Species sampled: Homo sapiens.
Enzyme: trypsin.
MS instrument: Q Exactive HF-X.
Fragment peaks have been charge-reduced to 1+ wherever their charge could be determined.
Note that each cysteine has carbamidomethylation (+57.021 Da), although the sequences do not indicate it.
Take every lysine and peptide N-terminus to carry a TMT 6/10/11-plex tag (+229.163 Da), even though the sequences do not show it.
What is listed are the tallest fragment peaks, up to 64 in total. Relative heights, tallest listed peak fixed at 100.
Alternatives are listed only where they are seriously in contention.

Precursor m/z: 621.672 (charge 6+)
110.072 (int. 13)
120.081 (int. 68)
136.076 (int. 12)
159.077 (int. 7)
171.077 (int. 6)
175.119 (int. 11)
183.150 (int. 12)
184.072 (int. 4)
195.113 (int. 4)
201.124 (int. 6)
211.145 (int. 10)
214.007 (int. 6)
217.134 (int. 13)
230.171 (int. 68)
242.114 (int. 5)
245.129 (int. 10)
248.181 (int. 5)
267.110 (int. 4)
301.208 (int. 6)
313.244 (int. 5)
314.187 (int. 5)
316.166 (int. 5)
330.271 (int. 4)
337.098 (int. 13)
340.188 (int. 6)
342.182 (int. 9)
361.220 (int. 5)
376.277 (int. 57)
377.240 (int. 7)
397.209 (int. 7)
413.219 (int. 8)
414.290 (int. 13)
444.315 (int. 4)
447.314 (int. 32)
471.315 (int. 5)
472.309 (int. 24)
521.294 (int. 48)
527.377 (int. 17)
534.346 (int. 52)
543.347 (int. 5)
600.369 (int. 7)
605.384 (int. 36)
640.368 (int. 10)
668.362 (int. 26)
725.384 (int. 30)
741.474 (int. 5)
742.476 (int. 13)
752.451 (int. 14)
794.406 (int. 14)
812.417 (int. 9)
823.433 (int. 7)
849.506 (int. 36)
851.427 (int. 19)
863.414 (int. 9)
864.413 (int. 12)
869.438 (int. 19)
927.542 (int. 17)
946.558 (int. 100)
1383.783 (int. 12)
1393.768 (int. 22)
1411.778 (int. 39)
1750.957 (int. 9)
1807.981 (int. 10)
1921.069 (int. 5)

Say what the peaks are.
120.08  immonium F
159.08  internal SA
183.15  internal PL-28
195.11  internal PP
201.12  internal LS
211.15  internal PL
217.13  internal PF-28
230.17  tag ion
245.13  internal PF
316.17  internal PFA
340.19  internal PLE
342.18  internal PPF
376.28  y1
377.24  b1
397.21  internal PLEG
413.22  internal APPF
447.31  y2
472.31  internal GGK
521.29  b3
534.35  y3
543.35  internal AGGK
605.38  y4
640.37  a4
668.36  b4
725.38  b5
752.45  y5
794.41  b6-18
812.42  b6
849.51  y6
851.43  b7-18
869.44  b7
946.56  y7
1383.78  a11
1393.77  b11-18
1411.78  b11
1750.96  b14
1807.98  b15
1921.07  b16

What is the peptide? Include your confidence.
FSGFGSGAGGKPLEGLSNGNNITSAPPFASAK
Probability correct: 99%
Not ruled out: -

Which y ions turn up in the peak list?
y1, y2, y3, y4, y5, y6 and y7.

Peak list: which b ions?
b1, b3, b4, b5, b6, b7, b11, b14, b15 and b16.

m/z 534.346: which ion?
m/z 534.346 is labelled y3, which refers to the last 3 residues (SAK), charge 1+.